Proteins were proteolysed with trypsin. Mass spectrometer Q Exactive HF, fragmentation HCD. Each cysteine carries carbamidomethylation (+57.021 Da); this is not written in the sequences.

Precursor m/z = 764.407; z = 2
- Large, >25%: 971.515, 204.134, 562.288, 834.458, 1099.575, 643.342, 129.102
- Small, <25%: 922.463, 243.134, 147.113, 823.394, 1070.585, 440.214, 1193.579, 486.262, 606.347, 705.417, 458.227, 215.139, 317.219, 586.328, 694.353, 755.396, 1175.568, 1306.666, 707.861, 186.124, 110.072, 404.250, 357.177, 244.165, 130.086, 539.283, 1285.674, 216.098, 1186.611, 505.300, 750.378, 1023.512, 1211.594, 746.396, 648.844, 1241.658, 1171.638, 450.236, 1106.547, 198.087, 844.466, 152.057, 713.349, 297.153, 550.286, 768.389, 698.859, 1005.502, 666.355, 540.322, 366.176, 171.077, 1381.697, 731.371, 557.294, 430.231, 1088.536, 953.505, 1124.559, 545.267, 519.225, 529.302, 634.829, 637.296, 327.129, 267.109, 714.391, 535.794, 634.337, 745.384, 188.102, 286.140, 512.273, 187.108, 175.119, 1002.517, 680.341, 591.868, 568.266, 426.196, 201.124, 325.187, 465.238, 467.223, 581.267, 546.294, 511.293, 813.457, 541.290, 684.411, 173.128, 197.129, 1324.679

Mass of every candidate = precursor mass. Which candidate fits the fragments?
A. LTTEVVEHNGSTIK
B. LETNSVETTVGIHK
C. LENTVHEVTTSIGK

Selected: C, LENTVHEVTTSIGK. Matched b and y fragment ions: 6 for A, 10 for B and 28 for C.

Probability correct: 99%
Annotation: 971.515 y9+, 204.134 y2+, 834.458 y8+, 643.342 y12++, 129.102 y1-H2O+, 922.463 b8+, 243.134 b2+, 147.113 y1+, 823.394 b7+, 1070.585 y10+, 440.214 b4-H2O+, 1193.579 b11-H2O+, 486.262 y9++, 606.347 y6+, 705.417 y7+, 458.227 b4+, 215.139 a2+, 317.219 y3+, 694.353 b6+, 755.396 precursor-H2O++, 1306.666 b12-H2O+, 707.861 y13++, 186.124 y2-H2O+, 110.072 imm. H, 404.250 y4+, 357.177 b3+, 130.086 y1-NH3+, 539.283 b5-H2O+, 1285.674 y12+, 216.098 int(NT), 505.300 y5+, 1023.512 b9+, 1211.594 b11+, 1171.638 y11+, 1106.547 b10-H2O+, 198.087 int(NT-H2O), 698.859 y13-H2O++, 1005.502 b9-H2O+, 666.355 a6+, 366.176 int(VHE), 1381.697 b13+, 557.294 b5+, 430.231 a4+, 953.505 y9-H2O+, 1124.559 b10+, 529.302 a5+, 634.829 y12-NH3++, 267.109 int(HE), 535.794 y10++, 634.337 y12-H2O++, 188.102 int(NT-CO), 187.108 y2-NH3+, 201.124 int(TV), 467.223 int(TVHE), 173.128 int(TV-CO), 1324.679 b12+